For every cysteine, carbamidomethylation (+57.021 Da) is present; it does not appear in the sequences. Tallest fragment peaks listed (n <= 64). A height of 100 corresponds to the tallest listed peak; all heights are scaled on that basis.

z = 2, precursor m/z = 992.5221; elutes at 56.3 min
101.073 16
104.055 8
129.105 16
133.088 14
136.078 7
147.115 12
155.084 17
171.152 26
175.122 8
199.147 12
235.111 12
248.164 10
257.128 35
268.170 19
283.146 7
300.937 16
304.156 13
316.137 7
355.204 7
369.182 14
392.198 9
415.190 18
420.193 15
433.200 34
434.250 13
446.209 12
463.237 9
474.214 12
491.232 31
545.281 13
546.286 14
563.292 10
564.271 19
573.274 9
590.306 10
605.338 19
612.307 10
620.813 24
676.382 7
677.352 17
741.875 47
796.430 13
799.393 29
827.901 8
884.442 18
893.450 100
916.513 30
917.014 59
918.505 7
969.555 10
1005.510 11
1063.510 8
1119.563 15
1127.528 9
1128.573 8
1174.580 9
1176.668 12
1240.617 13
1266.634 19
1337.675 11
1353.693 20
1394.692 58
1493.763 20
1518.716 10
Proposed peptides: {"VVPGLSQESYQHLIEN[Deamidated]GL": "moderate, 80%"}
Observed mass: 1983.030 Da
Fragment ions: 893.450 is y16^2, 433.200 is y4, 171.152 is a2, 268.170 is int. PGL, 884.442 is y16-18^2, 415.190 is y4-18, 101.073 is immonium Q, 546.286 is y5, 796.430 is y7, 304.156 is y3, 199.147 is b2, 1518.716 is y13, 612.307 is int. PGLSQE, 1174.580 is y10, 136.078 is immonium Y, 355.204 is int. PGLS

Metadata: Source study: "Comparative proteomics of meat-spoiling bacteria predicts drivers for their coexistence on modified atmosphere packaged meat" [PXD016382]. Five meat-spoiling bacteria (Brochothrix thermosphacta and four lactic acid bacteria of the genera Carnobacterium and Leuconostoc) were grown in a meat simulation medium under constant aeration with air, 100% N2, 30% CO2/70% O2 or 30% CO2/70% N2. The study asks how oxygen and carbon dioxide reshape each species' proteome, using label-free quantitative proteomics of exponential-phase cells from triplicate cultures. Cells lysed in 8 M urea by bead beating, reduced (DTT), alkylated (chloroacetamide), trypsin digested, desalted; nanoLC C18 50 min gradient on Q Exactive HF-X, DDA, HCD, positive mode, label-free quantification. Recorded for this sample: material: bacterial cells; medium: meat simulation medium; time: exponential growth phase. Digestion of the proteins employed trypsin. The spectra come from Q Exactive HF-X, and fragmentation was by HCD.